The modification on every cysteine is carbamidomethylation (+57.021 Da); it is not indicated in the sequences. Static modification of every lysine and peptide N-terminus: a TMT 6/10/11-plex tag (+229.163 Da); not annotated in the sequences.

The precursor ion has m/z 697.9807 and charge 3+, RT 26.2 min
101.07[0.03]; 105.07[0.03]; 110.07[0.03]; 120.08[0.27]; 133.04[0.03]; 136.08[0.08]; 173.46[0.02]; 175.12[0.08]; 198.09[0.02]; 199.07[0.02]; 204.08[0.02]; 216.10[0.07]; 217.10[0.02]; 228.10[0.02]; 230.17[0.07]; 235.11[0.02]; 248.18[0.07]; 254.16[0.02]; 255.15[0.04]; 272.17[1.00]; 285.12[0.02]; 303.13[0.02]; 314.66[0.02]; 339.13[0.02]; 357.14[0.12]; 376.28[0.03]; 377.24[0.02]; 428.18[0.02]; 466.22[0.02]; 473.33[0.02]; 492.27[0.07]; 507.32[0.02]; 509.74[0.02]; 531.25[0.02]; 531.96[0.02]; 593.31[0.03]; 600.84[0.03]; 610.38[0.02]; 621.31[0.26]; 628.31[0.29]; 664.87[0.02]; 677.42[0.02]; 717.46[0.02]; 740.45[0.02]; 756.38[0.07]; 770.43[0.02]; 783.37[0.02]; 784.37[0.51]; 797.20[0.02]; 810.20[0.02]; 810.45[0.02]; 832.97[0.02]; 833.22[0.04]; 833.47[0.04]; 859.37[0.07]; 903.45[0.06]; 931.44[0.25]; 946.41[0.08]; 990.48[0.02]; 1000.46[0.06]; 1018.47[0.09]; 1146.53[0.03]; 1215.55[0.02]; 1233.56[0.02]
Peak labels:
y1 +R	175.12
y2 +P	272.17
y5 +GSD	531.25
y6 +P	628.31
y6 2+	314.66
y8 +CA	859.37
y9 +S	946.41
b1 +F	377.24
b2 +D	492.27
b3 +E	621.31
b4 +Y	784.37
b5 +F	931.44
b6 +S	1018.47
b7 +Q	1146.53
b8 +S	1233.56
y2-H2O	254.16
y2-NH3	255.15
b6-H2O	1000.46
b8-H2O	1215.55
a3	593.31
a4	756.38
a5	903.45
a6	990.48
int. SQ-H2O	198.09
int. SQ	216.10
int. FS-H2O	217.10
int. FS	235.11
int. SQS-H2O	285.12
int. SQS	303.13
int. PGSD	357.14
imm(Q)	101.07
imm(F)	120.08
imm(C(cam))	133.04
imm(Y)	136.08
whole tag	230.17
Top hit: FDEYFSQSCAPGSDPR
Match confidence: high, 99%
Next best: n/a
Mods: only the fixed ones
Mass error: -0.2 ppm
Bonds covered: 12 of 15
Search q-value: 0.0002
Protein: Lactotransferrin (LTF, P02788)
Species: Homo sapiens
Measured neutral mass: 2090.920 Da
Order taken from the database: C9-A10, G12-D14

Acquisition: Species sampled: Homo sapiens. Experimental condition: material: sperm from semen; clinical group: normal. Proteins were cut into peptides with trypsin. Acquisition details: instrument Orbitrap Fusion, fragmentation HCD.